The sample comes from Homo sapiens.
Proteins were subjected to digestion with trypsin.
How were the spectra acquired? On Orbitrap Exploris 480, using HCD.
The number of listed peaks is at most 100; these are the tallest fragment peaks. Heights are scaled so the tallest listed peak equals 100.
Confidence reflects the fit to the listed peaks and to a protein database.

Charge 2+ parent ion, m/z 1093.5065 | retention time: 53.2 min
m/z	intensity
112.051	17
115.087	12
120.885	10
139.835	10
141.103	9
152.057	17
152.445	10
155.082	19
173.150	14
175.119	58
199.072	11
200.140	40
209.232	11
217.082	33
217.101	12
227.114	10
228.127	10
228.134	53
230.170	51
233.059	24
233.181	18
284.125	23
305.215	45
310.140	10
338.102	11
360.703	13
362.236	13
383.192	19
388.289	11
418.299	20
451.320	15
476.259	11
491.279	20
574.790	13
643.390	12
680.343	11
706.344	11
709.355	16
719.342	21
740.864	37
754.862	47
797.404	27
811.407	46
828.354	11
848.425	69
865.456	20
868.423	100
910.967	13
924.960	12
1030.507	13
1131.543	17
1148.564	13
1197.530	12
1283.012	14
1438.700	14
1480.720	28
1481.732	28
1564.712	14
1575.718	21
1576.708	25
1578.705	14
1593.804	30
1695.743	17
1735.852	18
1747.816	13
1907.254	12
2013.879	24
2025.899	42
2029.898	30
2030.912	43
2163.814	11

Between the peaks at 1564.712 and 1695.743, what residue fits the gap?
A gap of 131.031 fits methionine (M), residue mass 131.040.

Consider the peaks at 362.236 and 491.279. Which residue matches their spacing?
The gap equals 129.043 and corresponds to glutamate (E), which has a residue mass of 129.043.

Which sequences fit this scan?
[+304.2071]-GEMSRPGEVCSALNLCES
Certainty: 99%
Could also be: none

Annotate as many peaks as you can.
y3	338.102
y15	1564.712
y16	1695.743
b1	362.236
b2	491.279
b4	709.355
b5	865.456
b8	1148.564
b11^2	719.342
b12^2	754.862
b13^2	811.407
b14	1735.852
b14^2	868.423
b15^2	924.960
y2-18	217.082
b5-17	848.425
b8-17	1131.543
int(PGE)	284.125
int(PGEV)	383.192
intact tag	305.215

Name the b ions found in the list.
b1, b2, b4, b5, b8, b11, b12, b13, b14 and b15.

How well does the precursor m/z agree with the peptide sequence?
A theoretical m/z of 1093.5142 puts the error at -7.0 ppm.